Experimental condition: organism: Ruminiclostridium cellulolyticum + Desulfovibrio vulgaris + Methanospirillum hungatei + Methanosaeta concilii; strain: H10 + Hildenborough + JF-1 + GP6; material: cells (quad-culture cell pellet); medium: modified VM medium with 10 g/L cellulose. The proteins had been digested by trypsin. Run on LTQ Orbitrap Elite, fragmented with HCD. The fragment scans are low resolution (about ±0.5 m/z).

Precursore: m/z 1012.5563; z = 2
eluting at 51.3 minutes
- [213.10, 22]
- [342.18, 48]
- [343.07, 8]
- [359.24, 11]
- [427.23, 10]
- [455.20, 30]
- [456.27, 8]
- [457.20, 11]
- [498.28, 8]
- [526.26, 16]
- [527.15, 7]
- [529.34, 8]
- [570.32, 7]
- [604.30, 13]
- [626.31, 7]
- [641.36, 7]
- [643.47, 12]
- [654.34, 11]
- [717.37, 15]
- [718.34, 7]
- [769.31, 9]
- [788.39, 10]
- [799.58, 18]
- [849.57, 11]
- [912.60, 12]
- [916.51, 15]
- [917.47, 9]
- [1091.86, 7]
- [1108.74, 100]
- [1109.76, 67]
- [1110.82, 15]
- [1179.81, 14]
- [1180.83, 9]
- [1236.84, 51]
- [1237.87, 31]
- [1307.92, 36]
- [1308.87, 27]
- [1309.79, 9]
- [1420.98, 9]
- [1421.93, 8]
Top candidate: FDPDELAGAPVLGVNGLVIK
Estimated confidence: near certain, 99%
Could also be: none
Molecular formula: C93H150N22O28
Error: -0.5 ppm
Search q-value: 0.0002
Order taken from the database: F1-E5, P10-V11, G13-V14, G16-L17, V18-K20
Ions assigned: 342.18 [b_3-H2O], 359.24 [y_3], 457.20 [b_4-H2O], 529.34 [y_5], 604.30 [b_5], 626.31 [y_6-NH3], 643.47 [y_6], 654.34 [y_14++], 717.37 [b_6], 718.34 [b_6 isotope], 788.39 [b_7], 799.58 [y_8], 912.60 [y_9], 916.51 [b_9], 917.47 [b_9 isotope], 1091.86 [y_11-NH3], 1108.74 [y_11], 1109.76 [y_11 isotope], 1179.81 [y_12], 1180.83 [y_12 isotope], 1236.84 [y_13], 1237.87 [y_13 isotope], 1307.92 [y_14], 1308.87 [y_14 isotope], 1420.98 [y_15], 1421.93 [y_15 isotope]